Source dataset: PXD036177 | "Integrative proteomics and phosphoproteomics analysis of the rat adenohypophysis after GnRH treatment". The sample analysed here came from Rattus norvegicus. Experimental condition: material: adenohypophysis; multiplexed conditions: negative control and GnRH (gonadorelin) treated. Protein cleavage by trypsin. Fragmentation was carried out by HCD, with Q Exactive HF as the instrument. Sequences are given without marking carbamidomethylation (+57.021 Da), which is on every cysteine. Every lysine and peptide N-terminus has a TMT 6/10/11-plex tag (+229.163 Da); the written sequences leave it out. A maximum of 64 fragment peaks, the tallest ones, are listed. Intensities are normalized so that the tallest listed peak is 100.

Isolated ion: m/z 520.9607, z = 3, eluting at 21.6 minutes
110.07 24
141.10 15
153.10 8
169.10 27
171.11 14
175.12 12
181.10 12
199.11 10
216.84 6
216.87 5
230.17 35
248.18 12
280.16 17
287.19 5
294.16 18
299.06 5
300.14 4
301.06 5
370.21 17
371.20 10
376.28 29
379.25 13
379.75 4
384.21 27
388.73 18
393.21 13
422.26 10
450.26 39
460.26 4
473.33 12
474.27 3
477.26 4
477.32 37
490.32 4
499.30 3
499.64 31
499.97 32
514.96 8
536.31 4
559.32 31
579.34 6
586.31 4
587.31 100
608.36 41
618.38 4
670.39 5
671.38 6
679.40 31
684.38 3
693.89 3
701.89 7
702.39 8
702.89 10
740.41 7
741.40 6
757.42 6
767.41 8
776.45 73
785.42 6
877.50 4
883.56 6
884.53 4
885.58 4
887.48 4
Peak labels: 110.07 = H immonium; 141.10 = internal PA-CO; 169.10 = internal PA; 171.11 = internal PT-CO; 181.10 = internal PT-H2O; 199.11 = internal PT; 230.17 = tag ion; 287.19 = b1; 294.16 = b3(2+); 300.14 = internal PAM; 376.28 = y1; 384.21 = b5-H2O(2+); 388.73 = y5(2+); 393.21 = b5(2+); 422.26 = a2; 450.26 = b2; 477.26 = b7(2+); 477.32 = y2; 514.96 = p-H2O(3+); 559.32 = a3; 587.31 = b3; 608.36 = y3; 679.40 = y4; 757.42 = a5; 767.41 = b5-H2O; 776.45 = y5; 785.42 = b5; 877.50 = y6
Proposed sequence: GYHPTPAMTK
Est. probability: 99%
PTMs: only the fixed ones | Calculated monoisotopic mass: 1559.8536 Da | Precursor mass error: +4.3 ppm | Backbone bonds with an ion: 9 of 9 | Neutral mass: 1559.860 Da